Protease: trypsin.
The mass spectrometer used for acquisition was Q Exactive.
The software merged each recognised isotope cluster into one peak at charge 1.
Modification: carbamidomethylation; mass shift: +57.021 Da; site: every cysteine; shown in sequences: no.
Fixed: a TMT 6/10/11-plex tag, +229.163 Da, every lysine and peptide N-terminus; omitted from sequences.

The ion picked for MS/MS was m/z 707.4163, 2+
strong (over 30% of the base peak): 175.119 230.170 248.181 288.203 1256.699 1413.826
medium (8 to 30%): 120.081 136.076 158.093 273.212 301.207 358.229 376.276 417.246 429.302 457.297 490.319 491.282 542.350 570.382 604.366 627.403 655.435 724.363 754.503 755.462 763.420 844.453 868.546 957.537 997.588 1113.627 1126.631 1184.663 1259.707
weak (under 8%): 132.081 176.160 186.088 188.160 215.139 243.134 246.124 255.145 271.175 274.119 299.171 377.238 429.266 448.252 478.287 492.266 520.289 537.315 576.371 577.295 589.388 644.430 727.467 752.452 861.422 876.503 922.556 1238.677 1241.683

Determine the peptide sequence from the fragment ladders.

The neutral mass is 1412.818 Da for the 2+ precursor at m/z 707.4163.

y ladder as read from the C-terminus, with water plus a proton (19.018) as the base:
y1 175.119: +156.101 = R
y2 288.203: +113.084 = L/I
y3 417.246: +129.043 = E
y(n) 844.453: +427.207 = an unassigned stretch
y(n) 957.537: +113.084 = L/I
y(n) 1113.627: +156.090 = a gap that may be R, or G + V (this step gives no order)
Beyond the last y ion, up to the whole peptide (MH+): 300.20 = A with the terminal +229.16

b-ion series, N-terminus onward, starting at 1.007 (a proton):
b1 301.207: +300.200 = A with the terminal +229.16
b2 358.229: +57.022 = G
b3 457.297: +99.068 = V
b4 570.382: +113.085 = L/I
b5 627.403: +57.021 = G
b6 755.462: +128.059 = Q
b7 868.546: +113.084 = L/I
b8 997.588: +129.042 = E
b9 1126.631: +129.043 = E
Going from the last b ion to the whole peptide (MH+ minus water): 269.18 = a gap that may be L/I + R (this step gives no order)

The peptide matched here is AGVLGQLEEIR; its mass is calculated as 1412.819 Da. The ladders do not distinguish L from I.

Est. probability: 99%
Annotation:
y1-NH3	158.093
y1	175.119
cleaved tag	230.170
y2-NH3	271.175
a1	273.212
y2	288.203
internal LGQ	299.171
b1	301.207
b2	358.229
y3	417.246
a3	429.302
b3	457.297
y9-NH3^2	520.289
b4	570.382
b5	627.403
a6	727.467
b6	755.462
y7	844.453
b7	868.546
y8	957.537
b8	997.588
y10	1113.627
b9	1126.631
p	1413.826